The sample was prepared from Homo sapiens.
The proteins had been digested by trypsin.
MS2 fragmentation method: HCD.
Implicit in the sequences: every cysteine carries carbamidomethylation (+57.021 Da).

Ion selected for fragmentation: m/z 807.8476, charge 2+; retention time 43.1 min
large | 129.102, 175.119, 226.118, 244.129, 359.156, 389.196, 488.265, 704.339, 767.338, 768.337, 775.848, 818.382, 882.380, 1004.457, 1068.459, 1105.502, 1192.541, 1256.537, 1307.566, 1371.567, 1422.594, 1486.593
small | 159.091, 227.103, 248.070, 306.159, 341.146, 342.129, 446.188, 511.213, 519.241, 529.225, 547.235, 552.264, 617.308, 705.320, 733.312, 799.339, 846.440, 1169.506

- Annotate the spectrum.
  [(775.848, "precursor-64^2+"), (818.382, "y7-64"), (1004.457, "y8-64"), (1422.594, "y12-64"), (704.339, "y6-64"), (882.380, "y7"), (1068.459, "y8"), (359.156, "b3"), (175.119, "y1"), (1105.502, "y9-64"), (1192.541, "y10-64"), (768.337, "y6"), (1307.566, "y11-64"), (244.129, "b2"), (1256.537, "y10"), (1486.593, "y12"), (226.118, "b2-18"), (1371.567, "y11"), (389.196, "y3-64"), (488.265, "y4-64"), (1169.506, "y9"), (552.264, "y4"), (159.091, "immonium W"), (342.129, "b3-17"), (733.312, "b6"), (799.339, "precursor-17^2+"), (306.159, "y2"), (529.225, "b5-18"), (547.235, "b5"), (446.188, "b4"), (617.308, "y5-64"), (519.241, "a5"), (705.320, "a6"), (227.103, "b2-17"), (341.146, "b3-18")]

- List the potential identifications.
  KDDSTWNSEVM[Oxidation]MR
Match probability: 90%
Lower-ranked matches: KDDSTWNSEVMM[Oxidation]R (10%)
Too few site-determining ions to place the modification firmly.

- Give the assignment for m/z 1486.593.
  mz=1486.593; ion=y12; description=the last 12 residues (DDSTWNSEVMMR), charge 1+

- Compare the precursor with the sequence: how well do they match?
  From the calculated m/z, 807.8480, an error of -0.5 ppm follows.